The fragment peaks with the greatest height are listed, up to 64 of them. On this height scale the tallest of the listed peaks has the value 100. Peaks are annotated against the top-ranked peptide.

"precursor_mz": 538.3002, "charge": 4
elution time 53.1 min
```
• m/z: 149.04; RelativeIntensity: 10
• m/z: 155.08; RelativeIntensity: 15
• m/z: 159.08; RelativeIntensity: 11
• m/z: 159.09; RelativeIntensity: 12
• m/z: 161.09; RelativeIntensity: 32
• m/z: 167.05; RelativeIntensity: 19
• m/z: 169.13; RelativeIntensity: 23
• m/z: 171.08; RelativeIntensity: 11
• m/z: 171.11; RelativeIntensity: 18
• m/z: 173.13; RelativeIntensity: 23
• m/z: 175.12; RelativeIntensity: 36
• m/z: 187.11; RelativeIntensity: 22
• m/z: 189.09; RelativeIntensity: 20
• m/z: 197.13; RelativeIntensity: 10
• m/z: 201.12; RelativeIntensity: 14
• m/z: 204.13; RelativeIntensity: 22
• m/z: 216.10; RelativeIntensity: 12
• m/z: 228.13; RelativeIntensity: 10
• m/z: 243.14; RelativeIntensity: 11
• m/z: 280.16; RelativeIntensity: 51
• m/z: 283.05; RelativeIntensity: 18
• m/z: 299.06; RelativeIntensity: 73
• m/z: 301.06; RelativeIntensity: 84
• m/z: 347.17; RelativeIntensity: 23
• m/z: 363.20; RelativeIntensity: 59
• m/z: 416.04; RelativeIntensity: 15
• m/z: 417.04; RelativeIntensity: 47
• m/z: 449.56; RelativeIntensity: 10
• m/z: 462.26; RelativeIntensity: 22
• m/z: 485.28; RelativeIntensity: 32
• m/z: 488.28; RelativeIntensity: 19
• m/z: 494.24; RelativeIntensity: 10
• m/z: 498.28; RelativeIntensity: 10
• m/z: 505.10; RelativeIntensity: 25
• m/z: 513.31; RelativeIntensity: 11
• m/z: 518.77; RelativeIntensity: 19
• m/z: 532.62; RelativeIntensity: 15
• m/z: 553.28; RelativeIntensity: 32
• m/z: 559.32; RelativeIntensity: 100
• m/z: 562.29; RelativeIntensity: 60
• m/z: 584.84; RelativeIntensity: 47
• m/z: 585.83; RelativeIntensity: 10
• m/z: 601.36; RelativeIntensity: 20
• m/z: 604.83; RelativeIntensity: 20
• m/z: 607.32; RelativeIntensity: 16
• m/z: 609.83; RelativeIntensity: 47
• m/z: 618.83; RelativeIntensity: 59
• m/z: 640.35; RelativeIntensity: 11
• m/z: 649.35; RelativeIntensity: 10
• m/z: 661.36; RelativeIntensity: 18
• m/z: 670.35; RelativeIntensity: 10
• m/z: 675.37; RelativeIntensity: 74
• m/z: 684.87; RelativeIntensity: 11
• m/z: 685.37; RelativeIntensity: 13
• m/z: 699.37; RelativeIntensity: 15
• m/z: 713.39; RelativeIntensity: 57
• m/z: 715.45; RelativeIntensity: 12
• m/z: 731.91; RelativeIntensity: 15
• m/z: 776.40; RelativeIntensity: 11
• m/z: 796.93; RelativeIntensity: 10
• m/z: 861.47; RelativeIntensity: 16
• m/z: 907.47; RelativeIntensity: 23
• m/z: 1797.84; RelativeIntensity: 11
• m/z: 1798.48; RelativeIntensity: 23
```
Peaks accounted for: 175.12 y1 +R, 363.20 y3 +TS, 462.26 y4 +V, 559.32 y5 +P, 280.16 y5 2+, 518.77 b9 2+, 562.29 b10 2+ +S, 618.83 b11 2+ +L, 675.37 b12 2+ +I, 731.91 b13 2+ +I, 488.28 b13 3+, 670.35 y6-H2O, 553.28 b10-H2O 2+, 609.83 b11-H2O 2+
Match: MLVRENGVHSLIIEPVTSR - 99%
Molecular formula: C93H160N28O28S
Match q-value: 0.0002
Protein: Palladin (PALLD, Q8WX93)
Protein positions: 1183-1201
Stretches of unproven order: M1-H9, T17-S18

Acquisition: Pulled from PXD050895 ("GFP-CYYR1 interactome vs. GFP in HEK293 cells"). The biological material was derived from Homo sapiens. Sample conditions: strain: HEK293; material: cell lysate; extract: GFP-Trap affinity pull-down. Proteolytic enzyme: trypsin. Instrument: Q Exactive HF-X, HCD.